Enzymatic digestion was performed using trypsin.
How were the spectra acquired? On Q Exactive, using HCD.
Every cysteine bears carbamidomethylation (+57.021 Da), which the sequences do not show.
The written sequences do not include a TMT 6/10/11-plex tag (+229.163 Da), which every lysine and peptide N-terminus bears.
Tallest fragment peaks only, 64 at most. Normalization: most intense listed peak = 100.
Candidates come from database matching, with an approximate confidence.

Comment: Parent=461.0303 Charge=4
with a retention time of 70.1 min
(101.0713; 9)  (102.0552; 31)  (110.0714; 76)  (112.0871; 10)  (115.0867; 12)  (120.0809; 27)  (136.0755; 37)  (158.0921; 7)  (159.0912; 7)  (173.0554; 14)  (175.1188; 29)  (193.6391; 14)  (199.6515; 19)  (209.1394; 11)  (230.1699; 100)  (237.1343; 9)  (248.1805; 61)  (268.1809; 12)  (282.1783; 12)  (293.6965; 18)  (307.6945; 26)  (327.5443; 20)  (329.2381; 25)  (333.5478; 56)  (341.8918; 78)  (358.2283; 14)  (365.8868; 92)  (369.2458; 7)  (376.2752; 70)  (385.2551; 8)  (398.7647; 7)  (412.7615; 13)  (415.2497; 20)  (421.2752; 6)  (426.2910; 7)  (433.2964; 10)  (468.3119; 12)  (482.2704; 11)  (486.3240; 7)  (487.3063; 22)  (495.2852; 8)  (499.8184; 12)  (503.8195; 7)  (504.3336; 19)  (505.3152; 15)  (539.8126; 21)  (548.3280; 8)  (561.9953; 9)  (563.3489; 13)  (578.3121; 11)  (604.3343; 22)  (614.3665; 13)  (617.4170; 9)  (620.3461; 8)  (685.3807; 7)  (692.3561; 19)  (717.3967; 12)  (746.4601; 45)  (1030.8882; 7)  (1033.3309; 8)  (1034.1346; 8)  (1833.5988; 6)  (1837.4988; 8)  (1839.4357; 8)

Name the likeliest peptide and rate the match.
#1 RVEPLRN[Deamidated]ELQK | very high, 98%

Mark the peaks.
- immonium Q, 101.0713
- immonium E, 102.0552
- immonium R-NH3, 112.0871
- b1++, 193.6391
- whole tag, 230.1699
- b3++, 307.6945
- b6+++, 327.5443
- b7+++, 365.8868
- y1, 376.2752
- b5++, 412.7615
- b2-NH3, 468.3119
- int. PLRN[Deamidated], 482.2704
- y2-H2O, 486.3240
- y2-NH3, 487.3063
- y2, 504.3336
- b7-NH3++, 539.8126
- b7++, 548.3280
- b8-NH3++, 604.3343
- y8++, 614.3665
- y3, 617.4170
- y4, 746.4601

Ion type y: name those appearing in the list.
y1, y2, y3, y4 and y8.

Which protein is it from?
Cytoplasmic dynein 1 heavy chain 1 (Dync1h1, Q9JHU4), residues 3406 to 3416.